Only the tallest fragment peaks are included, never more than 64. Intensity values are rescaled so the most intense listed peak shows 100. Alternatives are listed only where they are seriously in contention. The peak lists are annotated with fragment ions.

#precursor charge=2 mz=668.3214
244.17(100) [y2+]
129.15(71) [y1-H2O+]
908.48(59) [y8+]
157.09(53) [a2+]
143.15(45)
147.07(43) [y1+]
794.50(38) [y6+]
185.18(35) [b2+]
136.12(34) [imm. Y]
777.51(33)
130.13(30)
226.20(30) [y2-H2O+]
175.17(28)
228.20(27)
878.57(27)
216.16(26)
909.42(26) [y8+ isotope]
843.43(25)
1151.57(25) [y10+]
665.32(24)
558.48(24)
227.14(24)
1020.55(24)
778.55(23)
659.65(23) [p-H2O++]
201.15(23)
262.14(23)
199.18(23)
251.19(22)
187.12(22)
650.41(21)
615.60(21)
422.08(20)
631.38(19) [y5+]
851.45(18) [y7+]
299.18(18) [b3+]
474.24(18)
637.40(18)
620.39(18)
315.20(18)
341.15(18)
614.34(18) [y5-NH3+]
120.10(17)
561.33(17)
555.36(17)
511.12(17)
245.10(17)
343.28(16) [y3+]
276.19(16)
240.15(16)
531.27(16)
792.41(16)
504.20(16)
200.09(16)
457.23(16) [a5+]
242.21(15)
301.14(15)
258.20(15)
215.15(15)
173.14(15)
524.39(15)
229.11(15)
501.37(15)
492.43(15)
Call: ALNEGGYQC[+57.0215]VPK
ID confidence: 99%
Modifications: carbamidomethylation on C9
Error: -0.5 ppm
Explained intensity: 41%
Bonds covered: 9 of 11
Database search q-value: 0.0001
Source protein: Electron transfer flavoprotein-ubiquinone oxidoreductase (A0A913Y5A3)
Residues: 359-370
Organism: Exaiptasia diaphana
Measured neutral mass: 1334.628 Da
Order not fixed by the main ion series: A1-L2, Q8-C9

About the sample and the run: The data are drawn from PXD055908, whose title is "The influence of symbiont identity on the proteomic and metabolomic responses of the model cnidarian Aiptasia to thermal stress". The biological source of the sample is Exaiptasia diaphana. The sample: material: host tissue fraction (symbionts removed). Enzymatic digestion was performed using trypsin. MS2 spectra: HCD, acquired on Orbitrap Fusion Lumos. Low-resolution MS/MS; allow 0.5 m/z on fragment masses.